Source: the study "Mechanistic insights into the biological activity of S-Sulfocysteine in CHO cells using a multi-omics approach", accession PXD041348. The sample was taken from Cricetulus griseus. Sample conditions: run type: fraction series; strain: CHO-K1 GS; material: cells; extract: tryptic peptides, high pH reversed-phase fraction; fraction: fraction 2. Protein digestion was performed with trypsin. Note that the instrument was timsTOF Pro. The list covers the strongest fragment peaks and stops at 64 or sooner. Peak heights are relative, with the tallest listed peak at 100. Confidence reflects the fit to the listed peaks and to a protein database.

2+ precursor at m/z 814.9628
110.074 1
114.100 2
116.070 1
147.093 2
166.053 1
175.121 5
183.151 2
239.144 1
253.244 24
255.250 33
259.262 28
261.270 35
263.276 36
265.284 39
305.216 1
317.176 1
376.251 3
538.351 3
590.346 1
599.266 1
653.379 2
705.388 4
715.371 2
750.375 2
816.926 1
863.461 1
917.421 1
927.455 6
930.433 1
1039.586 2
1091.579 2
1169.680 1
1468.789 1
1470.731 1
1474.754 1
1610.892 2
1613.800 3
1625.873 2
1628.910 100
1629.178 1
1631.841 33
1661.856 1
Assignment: [TMTpro]-AVDC[Carbamidomethyl]LLDSK[TMTpro] (90%)
Mods: a TMTpro tag on the N-terminus, carbamidomethylation on C4 and a TMTpro tag on K9 | Chemical formula: C58[13C]14H123N13[15N]4O22S | Mass error: +0.6 ppm | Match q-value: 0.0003 | Order not fixed by the main ion series: V2-D3, S8-K9
Matched peaks: 1628.910 is parent; 538.351 is y2; 376.251 is b1; 1039.586 is y6; 750.375 is b4; 1091.579 is b7; 653.379 is y3; 863.461 is b5; 305.216 is intact tag; 590.346 is b3